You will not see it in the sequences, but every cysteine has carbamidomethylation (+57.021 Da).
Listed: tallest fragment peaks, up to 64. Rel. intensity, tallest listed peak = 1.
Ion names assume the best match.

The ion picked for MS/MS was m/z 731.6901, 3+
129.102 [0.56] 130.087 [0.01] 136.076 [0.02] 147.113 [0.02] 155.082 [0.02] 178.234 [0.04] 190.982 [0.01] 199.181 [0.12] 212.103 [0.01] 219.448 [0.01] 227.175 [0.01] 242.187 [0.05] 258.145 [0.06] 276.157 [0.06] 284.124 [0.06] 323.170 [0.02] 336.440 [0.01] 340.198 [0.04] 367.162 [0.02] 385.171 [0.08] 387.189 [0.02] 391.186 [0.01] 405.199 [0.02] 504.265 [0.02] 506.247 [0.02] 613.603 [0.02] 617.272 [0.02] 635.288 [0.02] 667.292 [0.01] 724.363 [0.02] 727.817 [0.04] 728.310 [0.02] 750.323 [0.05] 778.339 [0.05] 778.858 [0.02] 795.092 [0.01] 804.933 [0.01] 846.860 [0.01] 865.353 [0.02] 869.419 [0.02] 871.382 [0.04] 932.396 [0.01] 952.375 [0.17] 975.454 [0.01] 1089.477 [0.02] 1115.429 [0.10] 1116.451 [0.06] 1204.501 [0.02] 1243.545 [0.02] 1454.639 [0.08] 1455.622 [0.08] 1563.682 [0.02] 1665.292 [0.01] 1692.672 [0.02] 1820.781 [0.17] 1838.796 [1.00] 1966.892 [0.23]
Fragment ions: [(1838.796, "y16"), (129.102, "y1-H2O"), (1966.892, "y17"), (952.375, "y8"), (1820.781, "y16-H2O"), (199.181, "a2"), (1115.429, "y9"), (1454.639, "y12"), (385.171, "internal PGET"), (284.124, "internal PGE"), (276.157, "y2"), (258.145, "y2-H2O"), (242.187, "internal LK"), (750.323, "y6"), (778.339, "y13(2+)"), (871.382, "y15(2+)"), (727.817, "y12(2+)"), (340.198, "internal PNK"), (635.288, "y5"), (147.113, "y1"), (865.353, "y7"), (387.189, "y3-H2O"), (506.247, "y4"), (405.199, "y3"), (155.082, "internal PG"), (617.272, "y5-H2O"), (1243.545, "y10"), (613.603, "y16(3+)"), (136.076, "immonium Y"), (227.175, "b2"), (130.087, "y1-NH3"), (212.103, "internal PN")]
Ranking:
#1 LLKPGETPNKYSDDETEEK 99%
Molecular formula: C94H149N23O37
Mass error: -0.0 ppm
Cleavages seen: 15 of 18
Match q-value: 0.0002
Organism: Trichoplusia ni
Precursor neutral mass: 2192.048 Da
Order not fixed by the main ion series: G5-E6, P8-N9

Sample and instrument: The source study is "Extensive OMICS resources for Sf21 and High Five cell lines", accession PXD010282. Organisms in this study: Spodoptera frugiperda and Trichoplusia ni. Protein cleavage by trypsin. Fragments with a clear isotope pattern were recalculated as singly charged ions.